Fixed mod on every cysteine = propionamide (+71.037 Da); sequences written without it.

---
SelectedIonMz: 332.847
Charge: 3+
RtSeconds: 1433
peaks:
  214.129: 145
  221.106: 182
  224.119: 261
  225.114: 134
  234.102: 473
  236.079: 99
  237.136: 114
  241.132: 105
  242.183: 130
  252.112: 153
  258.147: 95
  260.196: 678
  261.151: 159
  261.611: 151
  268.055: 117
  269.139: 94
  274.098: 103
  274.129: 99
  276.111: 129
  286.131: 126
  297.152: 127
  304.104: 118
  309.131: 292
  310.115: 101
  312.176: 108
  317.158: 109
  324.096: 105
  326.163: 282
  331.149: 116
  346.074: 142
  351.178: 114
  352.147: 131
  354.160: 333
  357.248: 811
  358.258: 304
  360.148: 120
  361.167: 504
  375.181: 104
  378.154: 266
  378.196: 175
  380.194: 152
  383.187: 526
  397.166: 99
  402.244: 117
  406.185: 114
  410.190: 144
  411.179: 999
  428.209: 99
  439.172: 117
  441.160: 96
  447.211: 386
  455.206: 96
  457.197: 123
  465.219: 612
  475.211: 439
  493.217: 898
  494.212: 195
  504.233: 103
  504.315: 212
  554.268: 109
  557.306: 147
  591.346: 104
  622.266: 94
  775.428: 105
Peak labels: 260.196 = y2; 357.248 = y3; 504.315 = y4; 591.346 = y5; 252.112 = b3; 309.131 = b4; 406.185 = b5; 493.217 = b6; 234.102 = b3-H2O; 475.211 = b6-H2O; 622.266 = b7-H2O; 465.219 = a6
Peptide candidates:
1. GGHGPSFPLK (high, 99%)
Mods: none; Formula: C46H69N13O12; Theoretical neutral mass: 995.5189 Da; Matched intensity: 35%; Cleavages seen: 6 of 9; Taxon: Homo sapiens; Specificity: one end was not made by the enzyme; Order taken from the database: G1-H3, L9-K10

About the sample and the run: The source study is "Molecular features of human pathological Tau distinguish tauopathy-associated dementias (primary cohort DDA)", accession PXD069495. The sample originates from Homo sapiens. Experimental condition: material: cerebral cortex; clinical group: Alzheimer disease; extract: sarkosyl-insoluble fraction. Digestion enzyme: trypsin. Spectra were acquired on timsTOF Pro.